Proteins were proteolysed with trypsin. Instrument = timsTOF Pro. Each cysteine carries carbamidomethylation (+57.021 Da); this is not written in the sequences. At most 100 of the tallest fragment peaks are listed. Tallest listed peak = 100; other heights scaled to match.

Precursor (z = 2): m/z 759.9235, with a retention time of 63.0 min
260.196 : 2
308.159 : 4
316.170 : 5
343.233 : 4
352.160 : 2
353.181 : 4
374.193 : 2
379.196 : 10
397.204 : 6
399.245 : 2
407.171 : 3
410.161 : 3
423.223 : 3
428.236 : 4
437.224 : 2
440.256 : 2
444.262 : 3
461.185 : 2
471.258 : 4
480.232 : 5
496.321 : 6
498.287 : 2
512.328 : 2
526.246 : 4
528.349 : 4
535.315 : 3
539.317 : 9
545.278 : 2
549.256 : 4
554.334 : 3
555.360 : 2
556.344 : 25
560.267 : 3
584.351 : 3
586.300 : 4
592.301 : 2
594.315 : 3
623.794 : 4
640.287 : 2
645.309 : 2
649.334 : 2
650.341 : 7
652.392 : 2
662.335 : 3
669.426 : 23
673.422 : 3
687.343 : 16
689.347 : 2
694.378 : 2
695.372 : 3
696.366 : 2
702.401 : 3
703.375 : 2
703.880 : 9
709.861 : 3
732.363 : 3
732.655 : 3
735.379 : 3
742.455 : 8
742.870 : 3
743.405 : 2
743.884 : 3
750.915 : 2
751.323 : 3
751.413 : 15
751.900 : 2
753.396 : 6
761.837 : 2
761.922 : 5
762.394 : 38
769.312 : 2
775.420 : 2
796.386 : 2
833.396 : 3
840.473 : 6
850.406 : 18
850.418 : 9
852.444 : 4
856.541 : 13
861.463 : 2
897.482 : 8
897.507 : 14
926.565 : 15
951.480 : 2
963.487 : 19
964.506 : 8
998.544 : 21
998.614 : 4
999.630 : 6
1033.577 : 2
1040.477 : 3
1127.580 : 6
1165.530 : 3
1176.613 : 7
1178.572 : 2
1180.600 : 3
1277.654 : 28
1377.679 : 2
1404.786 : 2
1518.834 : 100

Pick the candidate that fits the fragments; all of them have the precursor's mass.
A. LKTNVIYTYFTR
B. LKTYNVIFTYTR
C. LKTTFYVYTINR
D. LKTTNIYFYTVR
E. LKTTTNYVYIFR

The peptide is LKTNVIYTYFTR (A). Matched ions (b and y): 10 for A, 5 for B, 4 for C, 4 for D and 4 for E.

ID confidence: secure, 99%
Ions assigned:
- b3, 343.23
- a5, 528.35
- b5-NH3, 539.32
- b5, 556.34
- y4, 586.30
- b6-NH3, 652.39
- b6, 669.43
- y5, 687.34
- y11-H2O++, 694.38
- y11++, 703.38
- precursor-H2O++, 750.92
- precursor-NH3++, 751.41
- y6, 850.41
- y7, 963.49
- y9, 1176.61
- y10, 1277.65
- precursor, 1518.83